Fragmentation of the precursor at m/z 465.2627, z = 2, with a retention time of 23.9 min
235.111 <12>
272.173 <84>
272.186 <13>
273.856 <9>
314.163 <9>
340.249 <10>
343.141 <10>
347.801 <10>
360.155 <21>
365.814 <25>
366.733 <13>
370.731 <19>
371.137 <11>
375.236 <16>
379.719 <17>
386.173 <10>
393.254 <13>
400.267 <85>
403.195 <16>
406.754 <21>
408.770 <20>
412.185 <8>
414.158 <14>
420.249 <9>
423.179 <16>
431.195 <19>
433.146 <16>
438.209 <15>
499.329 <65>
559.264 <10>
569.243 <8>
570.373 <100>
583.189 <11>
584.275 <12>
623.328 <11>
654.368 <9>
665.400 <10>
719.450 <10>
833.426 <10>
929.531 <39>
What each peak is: y(2) = 272.173, b(3) = 360.155, y(3) = 400.267, b(4)-17 = 414.158, b(4) = 431.195, y(4) = 499.329, y(5) = 570.373
Sequences that fit: {"[-17.0265]-QTFAVKPR": "98%"}
PTMs: cyclisation to pyroglutamate on the N-terminus
Molecular formula: C43H68N12O11
Monoisotopic mass: 928.5131 Da
Precursor error: -2.4 ppm
Intensity explained: 46%
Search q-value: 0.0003
Stretches of unproven order: Q1-F3, P7-R8

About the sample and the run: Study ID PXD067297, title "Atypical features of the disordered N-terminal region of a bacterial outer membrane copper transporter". Taxonomy: Caulobacter vibrioides NA1000. Conditions of this sample: strain: NA1000; medium: PYE. Protein cleavage by trypsin. Tandem mass spectra were obtained on timsTOF Pro.